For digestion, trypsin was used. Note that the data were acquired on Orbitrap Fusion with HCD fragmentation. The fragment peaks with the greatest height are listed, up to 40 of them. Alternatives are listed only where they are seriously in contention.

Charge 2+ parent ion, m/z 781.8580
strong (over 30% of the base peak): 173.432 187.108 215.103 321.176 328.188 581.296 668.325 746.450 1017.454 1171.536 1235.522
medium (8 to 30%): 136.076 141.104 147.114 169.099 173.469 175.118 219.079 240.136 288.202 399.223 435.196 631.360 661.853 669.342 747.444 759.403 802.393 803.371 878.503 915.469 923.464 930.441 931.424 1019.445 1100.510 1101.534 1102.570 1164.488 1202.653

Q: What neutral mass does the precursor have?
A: Mass (neutral) 1561.701 Da, computed as (m/z − 1.00728) × 2.

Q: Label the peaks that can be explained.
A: 147.114 [y1 +K]; 321.176 [y3 +SS]; 581.296 [y5 +PY]; 668.325 [y6 +S]; 1017.454 [y9 +SFD]; 1164.488 [y10 +M(+15.99)]; 1235.522 [y11 +A]; 215.103 [b2 +DV]; 328.188 [b3 +I]; 399.223 [b4 +A]; 187.108 [a2]; 219.079 [internal-AM(+15.99)]; 136.076 [Imm-Y]

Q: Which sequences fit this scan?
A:
- DVIAM(+15.99)SFDSPYSSK: 0.99

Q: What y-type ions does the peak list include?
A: y1, y3, y5, y6, y9, y10 and y11.

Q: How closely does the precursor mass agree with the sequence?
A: The theoretical m/z is 781.8558, which gives an error of +2.8 ppm.

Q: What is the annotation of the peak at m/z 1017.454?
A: m/z 1017.454 is labelled y9, which refers to the last 9 residues (SFDSPYSSK), charge 1+.

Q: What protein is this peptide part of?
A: Fusobacterium outer membrane protein family (HMPREF0397_1154, D5RD69), residues 1018 to 1031.